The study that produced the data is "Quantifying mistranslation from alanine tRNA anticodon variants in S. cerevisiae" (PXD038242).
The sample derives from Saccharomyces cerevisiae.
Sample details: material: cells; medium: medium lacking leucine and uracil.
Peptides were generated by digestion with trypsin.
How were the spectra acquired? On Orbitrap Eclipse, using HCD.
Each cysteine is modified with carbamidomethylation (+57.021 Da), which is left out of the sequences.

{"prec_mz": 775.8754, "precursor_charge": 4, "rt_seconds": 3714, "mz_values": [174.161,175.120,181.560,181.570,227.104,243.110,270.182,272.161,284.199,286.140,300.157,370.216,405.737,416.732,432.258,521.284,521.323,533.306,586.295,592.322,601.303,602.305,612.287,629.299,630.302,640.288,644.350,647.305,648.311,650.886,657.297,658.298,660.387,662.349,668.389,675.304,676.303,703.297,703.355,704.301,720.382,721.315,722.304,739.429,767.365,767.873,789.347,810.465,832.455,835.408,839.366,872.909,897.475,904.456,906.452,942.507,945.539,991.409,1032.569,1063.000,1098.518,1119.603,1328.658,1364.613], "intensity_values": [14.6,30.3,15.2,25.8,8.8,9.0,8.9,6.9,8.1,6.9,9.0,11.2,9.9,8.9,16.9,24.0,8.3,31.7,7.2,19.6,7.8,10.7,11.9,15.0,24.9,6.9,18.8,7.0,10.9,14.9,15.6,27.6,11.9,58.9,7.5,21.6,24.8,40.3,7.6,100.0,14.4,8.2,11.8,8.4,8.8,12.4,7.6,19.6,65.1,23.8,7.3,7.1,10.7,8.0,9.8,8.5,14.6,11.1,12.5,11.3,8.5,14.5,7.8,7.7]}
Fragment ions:
y1	175.12
int VAT	272.16
b7²⁺	370.22
b8²⁺	405.74
y4	521.28
b5	521.32
y5	592.32
b12²⁺	629.30
y12²⁺	647.31
b6	668.39
y6-NH3	703.36
y6	720.38
b7	739.43
b8	810.47
y7	835.41
y17²⁺	872.91
b18²⁺	904.46
y8	906.45
y13	1364.61
Assignment: RPPGIFAAMNDSVATAHADSNAADQAFAQR (90%)
Elemental formula: C131H202N42O44S | Calculated mass: 3099.4581 Da | Precursor mass error: +4.6 ppm | Intensity explained: 24% | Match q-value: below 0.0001 | Protein match: Myosin-5 (MYO5, Q04439) | Location: 475-504 | Observed mass: 3099.472 Da